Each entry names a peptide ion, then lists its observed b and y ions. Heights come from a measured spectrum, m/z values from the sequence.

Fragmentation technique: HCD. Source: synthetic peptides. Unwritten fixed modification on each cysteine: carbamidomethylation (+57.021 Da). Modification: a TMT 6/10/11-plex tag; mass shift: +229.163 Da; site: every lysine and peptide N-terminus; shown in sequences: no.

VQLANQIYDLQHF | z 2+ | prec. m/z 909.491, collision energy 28
303.1452: 100 = y2
329.2386: 12 = b1
431.2037: 12 = y3
457.2972: 10 = b2
544.2878: 17 = y4
570.3813: 11 = b3
641.4184: 14 = b4
659.3148: 10 = y5
755.4613: 9 = b5
822.3781: 13 = y6
826.9515: 62 = b12++
883.5199: 25 = b6
935.4622: 2 = y7
996.6039: 28 = b7
1159.6672: 12 = b8
1177.5636: 3 = y9
1248.6007: 3 = y10
1274.6942: 35 = b9
1361.6848: 3 = y11
1387.7783: 24 = b10
1489.7434: 3 = y12
1515.8369: 39 = b11

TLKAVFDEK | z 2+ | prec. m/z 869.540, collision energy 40
331.2179: 41 = b1
376.2757: 51 = y1
444.3019: 26 = b2
486.3363: 4 = b5++
505.3183: 100 = y2
559.8705: 3 = b6++
617.3840: 13 = b7++
620.3453: 20 = y3
647.8922: 6 = y7++
704.4342: 5 = y8++
767.4137: 29 = y4
801.5599: 69 = b3
866.4821: 20 = y5
872.5970: 55 = b4
937.5192: 33 = y6
971.6653: 43 = b5
1118.7338: 16 = b6
1233.7607: 62 = b7
1294.7771: 10 = y7
1362.8033: 8 = b8

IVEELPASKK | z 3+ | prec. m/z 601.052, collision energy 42
343.2543: 100 = b1
367.2704: 4 = y2++
376.2757: 43 = y1
410.7865: 14 = y3++
442.3227: 44 = b2
446.3050: 5 = y4++
494.8314: 93 = y5++
551.3734: 28 = y6++
571.3653: 52 = b3
615.8947: 12 = y7++
680.4160: 13 = y8++
700.4079: 91 = b4
713.4395: 3 = b9++
729.9503: 24 = y9++
733.5336: 7 = y2
813.4919: 45 = b5
820.5657: 11 = y3
891.6028: 11 = y4
910.5447: 2 = b6
981.5818: 3 = b7
988.6555: 56 = y5
1068.6139: 2 = b8
1101.7396: 6 = y6
1230.7822: 3 = y7
1359.8248: 4 = y8
1458.8932: 1 = y9

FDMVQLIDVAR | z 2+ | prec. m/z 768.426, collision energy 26
175.1190: 26 = y1
246.1561: 4 = y2
345.2245: 100 = y3
377.2386: 17 = b1
460.2514: 8 = y4
492.2656: 59 = b2
573.3355: 5 = y5
623.3060: 12 = b3
686.4196: 6 = y6
722.3745: 18 = b4
814.4781: 11 = y7
850.4330: 18 = b5
913.5466: 9 = y8
963.5171: 13 = b6
1044.5870: 38 = y9
1076.6012: 11 = b7
1159.6140: 15 = y10
1191.6281: 54 = b8
1290.6965: 6 = b9
1361.7336: 10 = b10

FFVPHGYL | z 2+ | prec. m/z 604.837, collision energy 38
132.1019: 1 = y1
295.1652: 2 = y2
377.2386: 20 = b1
429.2472: 31 = b5++
457.7579: 30 = b6++
489.2456: 4 = y4
524.3070: 46 = b2
539.2896: 2 = b7++
586.2984: 3 = y5
623.3754: 100 = b3
720.4282: 4 = b4
857.4871: 1 = b5

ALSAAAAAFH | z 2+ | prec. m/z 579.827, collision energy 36
156.0768: 100 = y1
301.2073: 9 = b1
303.1452: 23 = y2
374.1823: 4 = y3
414.2914: 10 = b2
445.2194: 2 = y4
501.3234: 9 = b3
516.2565: 1 = y5
572.3605: 19 = b4
643.3976: 43 = b5
714.4348: 47 = b6
785.4719: 51 = b7
856.5090: 36 = b8
1003.5774: 5 = b9